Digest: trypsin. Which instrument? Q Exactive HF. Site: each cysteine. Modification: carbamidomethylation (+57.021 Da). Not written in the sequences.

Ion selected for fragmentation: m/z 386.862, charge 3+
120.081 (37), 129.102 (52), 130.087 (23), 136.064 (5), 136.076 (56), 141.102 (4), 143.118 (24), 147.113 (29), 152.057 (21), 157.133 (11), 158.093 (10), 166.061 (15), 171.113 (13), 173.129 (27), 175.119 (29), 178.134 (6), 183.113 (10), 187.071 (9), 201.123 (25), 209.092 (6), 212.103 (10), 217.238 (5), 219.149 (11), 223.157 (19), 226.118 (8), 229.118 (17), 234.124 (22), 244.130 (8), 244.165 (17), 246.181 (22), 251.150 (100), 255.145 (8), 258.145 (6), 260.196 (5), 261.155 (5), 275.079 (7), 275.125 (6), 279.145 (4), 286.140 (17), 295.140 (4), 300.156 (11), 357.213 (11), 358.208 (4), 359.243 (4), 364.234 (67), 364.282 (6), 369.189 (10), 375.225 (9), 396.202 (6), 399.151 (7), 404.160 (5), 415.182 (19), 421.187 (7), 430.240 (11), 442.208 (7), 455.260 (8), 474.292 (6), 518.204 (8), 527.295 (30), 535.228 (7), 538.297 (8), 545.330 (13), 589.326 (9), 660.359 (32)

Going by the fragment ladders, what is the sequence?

The neutral mass calculated from the precursor m/z 386.862 and charge 3+ is 1157.564 Da.

y ladder, starting at 19.018 for water plus a proton, read from the C-terminus:
y1 147.113: +128.095 = K
y2 261.155: +114.042 = N
y3 421.187: +160.032 = C(+57.02)
y4 535.228: +114.041 = N
Difference between MH+ and the last y ion: 623.34 = residues left unassigned

With a proton (1.007) as the starting point, the b ladder from the N-terminus reads:
b2 251.150: +250.143 = a mass that would fit H + L/I
b3 364.234: +113.084 = L/I
b4 527.295: +163.061 = Y

From b 527.295, y 535.228 and the neutral mass: 97.06 = P

Putting the steps together: (250.143 Da)LYPNCNK. This is not a full sequence. I and L are not distinguished.

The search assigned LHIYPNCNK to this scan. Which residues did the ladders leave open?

Gap 250.143 -> LH (250.143)
Total: 1157.565 Da calculated, 1157.564 Da from the precursor.

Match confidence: 99%
Peaks accounted for: b2 at 251.150 | b3 at 364.234 | immonium Y at 136.076 | y1-H2O at 129.102 | b4 at 527.295 | y1 at 147.113 | y1-NH3 at 130.087 | a2 at 223.157 | y4-NH3 at 518.204 | y2-NH3 at 244.130 | b4-H2O^2 at 255.145 | y4 at 535.228 | y3 at 421.187 | y2 at 261.155 | y3-NH3 at 404.160